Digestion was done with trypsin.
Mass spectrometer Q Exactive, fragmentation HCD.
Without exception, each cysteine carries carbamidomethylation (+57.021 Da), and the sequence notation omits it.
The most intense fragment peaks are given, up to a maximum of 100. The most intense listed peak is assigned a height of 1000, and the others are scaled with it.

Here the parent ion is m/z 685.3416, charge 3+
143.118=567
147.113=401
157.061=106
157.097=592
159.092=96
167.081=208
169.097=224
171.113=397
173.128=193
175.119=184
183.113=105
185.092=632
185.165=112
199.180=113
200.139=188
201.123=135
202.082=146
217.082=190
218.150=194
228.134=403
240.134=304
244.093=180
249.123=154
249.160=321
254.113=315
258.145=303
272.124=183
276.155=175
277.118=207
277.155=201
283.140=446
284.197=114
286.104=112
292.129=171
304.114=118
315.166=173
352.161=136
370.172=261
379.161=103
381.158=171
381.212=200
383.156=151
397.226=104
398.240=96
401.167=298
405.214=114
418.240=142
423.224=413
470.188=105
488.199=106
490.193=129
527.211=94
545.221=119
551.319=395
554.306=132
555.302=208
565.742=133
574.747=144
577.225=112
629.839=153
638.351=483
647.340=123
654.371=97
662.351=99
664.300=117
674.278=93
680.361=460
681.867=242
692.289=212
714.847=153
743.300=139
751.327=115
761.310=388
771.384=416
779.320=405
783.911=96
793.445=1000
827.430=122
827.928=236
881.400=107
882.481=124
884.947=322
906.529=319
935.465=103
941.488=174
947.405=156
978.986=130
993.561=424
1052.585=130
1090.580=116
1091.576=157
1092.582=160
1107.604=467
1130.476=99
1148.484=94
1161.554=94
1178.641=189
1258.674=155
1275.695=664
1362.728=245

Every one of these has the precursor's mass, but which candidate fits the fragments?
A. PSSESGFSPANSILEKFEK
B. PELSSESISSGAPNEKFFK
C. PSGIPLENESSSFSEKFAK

The peptide is PSSESGFSPANSILEKFEK (A).

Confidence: almost certain
Peak identities: 147.113 (y1) | 157.097 (a2) | 167.081 (b2-18) | 169.097 (internal PA) | 173.128 (internal SI-28) | 183.113 (internal SI-18) | 185.092 (b2) | 201.123 (internal SI) | 202.082 (internal NS) | 217.082 (internal SE) | 249.123 (internal FE-28) | 254.113 (b3-18) | 258.145 (y2-18) | 272.124 (b3) | 276.155 (y2) | 277.118 (internal FE) | 283.140 (internal PAN) | 286.104 (internal SSE-18) | 292.129 (internal SGF) | 304.114 (internal SSE) | 315.166 (internal NSI) | 370.172 (internal SPAN) | 379.161 (internal SGFS) | 383.156 (b4-18) | 397.226 (y6^2) | 401.167 (b4) | 405.214 (y3-18) | 423.224 (y3) | 470.188 (b5-18) | 488.199 (b5) | 527.211 (b6-18) | 545.221 (b6) | 551.319 (y4) | 554.306 (y9^2) | 629.839 (y11-17^2) | 638.351 (y11^2) | 662.351 (y5-18) | 674.278 (b7-18) | 680.361 (y5) | 681.867 (y12^2) | 692.289 (b7) | 751.327 (a8) | 761.310 (b8-18) | 779.320 (b8) | 783.911 (y14^2) | 793.445 (y6) | 827.430 (y15^2) | 827.928 (y15^2 13C) | 906.529 (y7) | 935.465 (y17^2) | 947.405 (b10) | 978.986 (y18^2) | 993.561 (y8) | 1090.580 (y9-17) | 1091.576 (y9-17 13C) | 1092.582 (y9-17 13C2) | 1107.604 (y9) | 1130.476 (b12-18) | 1148.484 (b12) | 1178.641 (y10) | 1258.674 (y11-17) | 1275.695 (y11) | 1362.728 (y12)